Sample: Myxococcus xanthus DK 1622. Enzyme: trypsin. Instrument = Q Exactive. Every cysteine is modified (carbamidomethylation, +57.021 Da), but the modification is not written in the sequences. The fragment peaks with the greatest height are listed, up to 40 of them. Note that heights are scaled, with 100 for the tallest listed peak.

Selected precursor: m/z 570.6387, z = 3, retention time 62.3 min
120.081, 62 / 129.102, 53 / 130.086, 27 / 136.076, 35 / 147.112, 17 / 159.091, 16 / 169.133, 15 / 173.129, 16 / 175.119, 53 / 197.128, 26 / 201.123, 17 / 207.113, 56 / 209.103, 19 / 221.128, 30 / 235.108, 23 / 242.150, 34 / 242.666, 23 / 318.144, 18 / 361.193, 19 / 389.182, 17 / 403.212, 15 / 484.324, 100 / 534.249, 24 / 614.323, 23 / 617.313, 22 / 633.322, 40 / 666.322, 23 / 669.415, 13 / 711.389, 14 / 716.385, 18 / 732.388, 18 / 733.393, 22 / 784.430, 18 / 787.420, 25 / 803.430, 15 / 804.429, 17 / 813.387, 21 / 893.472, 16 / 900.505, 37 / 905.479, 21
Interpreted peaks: 175.119 [y1 +R]; 484.324 [y4 +PVL]; 242.666 [y4^2]; 784.430 [y7 +DGQ]; 666.322 [b7]; 813.387 [b8 +F]; 120.081 [imm. F]
Peptide call: GSDVAHVFIDGQPVLR [0.90]
Modified residues: none
Formula: C76H120N22O23
Calculated mass: 1708.8897 Da
Precursor error: +2.7 ppm
Backbone bonds with an ion: 5 of 15
Measured neutral mass: 1708.894 Da
Residues the ladder does not order: G1-V7, D10-Q12, P13-L15
Further peaks fit a co-eluting peptide: SFTAVVMPMR (2+), giving 235.108 [b2]; 403.212 [y3]; 534.249 [y4]; 633.322 [y5]; 732.388 [y6]; 803.430 [y7]